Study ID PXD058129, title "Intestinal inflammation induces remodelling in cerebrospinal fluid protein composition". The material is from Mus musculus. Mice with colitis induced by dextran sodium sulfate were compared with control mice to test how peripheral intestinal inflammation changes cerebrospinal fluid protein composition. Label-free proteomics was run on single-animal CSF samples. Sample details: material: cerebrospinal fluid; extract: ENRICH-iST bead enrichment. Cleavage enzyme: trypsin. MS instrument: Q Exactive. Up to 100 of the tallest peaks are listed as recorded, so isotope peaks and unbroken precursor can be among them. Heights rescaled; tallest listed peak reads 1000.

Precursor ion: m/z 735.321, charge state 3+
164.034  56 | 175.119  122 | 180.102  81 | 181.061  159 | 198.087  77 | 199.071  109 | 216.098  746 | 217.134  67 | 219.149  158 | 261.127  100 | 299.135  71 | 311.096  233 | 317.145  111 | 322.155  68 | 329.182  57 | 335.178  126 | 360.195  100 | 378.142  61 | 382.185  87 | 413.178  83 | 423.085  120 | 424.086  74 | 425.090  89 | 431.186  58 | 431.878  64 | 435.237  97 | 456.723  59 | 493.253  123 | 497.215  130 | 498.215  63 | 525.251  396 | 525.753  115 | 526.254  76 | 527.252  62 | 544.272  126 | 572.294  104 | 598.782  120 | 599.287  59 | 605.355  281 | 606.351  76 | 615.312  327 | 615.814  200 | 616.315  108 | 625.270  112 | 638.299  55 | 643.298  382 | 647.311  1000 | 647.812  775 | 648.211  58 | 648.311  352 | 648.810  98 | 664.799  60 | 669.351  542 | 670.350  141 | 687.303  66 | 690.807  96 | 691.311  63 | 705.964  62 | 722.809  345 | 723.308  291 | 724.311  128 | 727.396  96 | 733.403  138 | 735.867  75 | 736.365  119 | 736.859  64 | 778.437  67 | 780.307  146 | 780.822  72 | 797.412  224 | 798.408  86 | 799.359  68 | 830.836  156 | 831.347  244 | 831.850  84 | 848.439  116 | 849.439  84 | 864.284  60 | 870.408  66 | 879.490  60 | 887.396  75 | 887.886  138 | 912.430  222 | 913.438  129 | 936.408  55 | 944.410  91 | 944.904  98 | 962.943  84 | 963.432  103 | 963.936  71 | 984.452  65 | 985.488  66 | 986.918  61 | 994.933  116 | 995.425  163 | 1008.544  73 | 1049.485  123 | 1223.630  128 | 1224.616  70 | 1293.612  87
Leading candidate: SQTNLTDC(triox)PFHDQPHLM(ox)R (90%)
Formula: C90H138N28O33S2; Monoisotopic mass: 2202.9423 Da; From protein: Cystatin-C (Cst3, P21460); Location: 96-113; Neutral mass: 2202.941 Da
Peaks accounted for: 647.31 = y10++, 647.81 = y10++ 13C, 216.10 = b2, 669.35 = y5, 525.25 = y8++, 648.31 = y10++ 13C2, 722.81 = y11++, 615.31 = y10-CH4SO++, 723.31 = y11++ 13C, 605.36 = y5-CH4SO, 797.41 = y6, 912.43 = y7, 615.81 = y10-CH4SO++ 13C, 830.84 = y13++, 780.31 = y12++, 670.35 = y5 13C, 497.22 = PFHD internal, 913.44 = y7 13C, 335.18 = y5++, 544.27 = b5, 493.25 = y8-CH4SO++, 1049.49 = y8, 175.12 = y1, 598.78 = y9++, 848.44 = y7-CH4SO, 994.93 = y16++, 525.75 = y8++ 13C, 625.27 = PFHDQ internal, 317.15 = b3, 199.07 = b2-NH3, 616.32 = y10-CH4SO++ 13C2, 572.29 = y4, 261.13 = LM(ox) internal, 648.81 = y10++ 13C3, 435.24 = y3, 690.81 = y11-CH4SO++, 944.41 = y15++, 382.19 = PFH internal, 1293.61 = y10, 798.41 = y6 13C, 849.44 = y7-CH4SO 13C, 413.18 = b4-H2O, 198.09 = b2-H2O, 526.25 = y8++ 13C2, 887.40 = y14++, 299.14 = b3-H2O, 322.16 = y2, 691.31 = y11-CH4SO++ 13C, 498.22 = PFHD internal 13C, 599.29 = y9++ 13C, 456.72 = y7++, 431.19 = b4, 329.18 = TNL internal, 638.30 = y10-H2O++